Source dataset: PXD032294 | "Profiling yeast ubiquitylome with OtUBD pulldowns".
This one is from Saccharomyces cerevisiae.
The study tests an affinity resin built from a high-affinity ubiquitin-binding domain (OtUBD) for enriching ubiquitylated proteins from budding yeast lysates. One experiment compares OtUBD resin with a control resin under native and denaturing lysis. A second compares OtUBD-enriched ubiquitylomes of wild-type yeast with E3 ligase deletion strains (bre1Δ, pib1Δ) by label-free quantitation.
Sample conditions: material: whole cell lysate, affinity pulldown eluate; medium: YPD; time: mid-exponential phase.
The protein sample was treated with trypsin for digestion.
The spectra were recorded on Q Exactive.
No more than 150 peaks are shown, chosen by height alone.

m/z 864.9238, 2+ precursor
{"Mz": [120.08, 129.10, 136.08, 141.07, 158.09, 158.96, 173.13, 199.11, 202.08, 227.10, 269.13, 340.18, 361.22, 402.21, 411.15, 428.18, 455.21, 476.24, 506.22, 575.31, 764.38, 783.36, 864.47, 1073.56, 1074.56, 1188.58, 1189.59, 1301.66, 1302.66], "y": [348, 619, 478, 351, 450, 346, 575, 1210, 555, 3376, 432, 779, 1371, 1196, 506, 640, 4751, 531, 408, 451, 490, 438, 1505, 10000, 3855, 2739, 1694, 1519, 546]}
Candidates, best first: {"SNPELDPTNSVVDVSR": "fairly high, 90%"}
Mods: none; Elemental formula: C71H117N21O29; Precursor mass error: +0.3 ppm; Cleavages seen: 7 of 15; Protein match: Glutamine sensor PIB2 (PIB2, P53191); Position in protein: 165-180; Order not shown by the fragments: S1-N2, P3-E4, P7-V11, V14-R16
Fragment annotation:
m/z 1073.56: y10
m/z 455.21: int PELD
m/z 1074.56: y10 13C
m/z 227.10: int PE
m/z 1188.58: y11
m/z 1189.59: y11 13C
m/z 1301.66: y12
m/z 361.22: y3
m/z 199.11: int PT
m/z 340.18: int PEL
m/z 428.18: b4
m/z 202.08: b2
m/z 1302.66: y12 13C
m/z 476.24: y4
m/z 411.15: b4-NH3
m/z 764.38: y14(2+)
m/z 575.31: y5
m/z 158.09: y1-NH3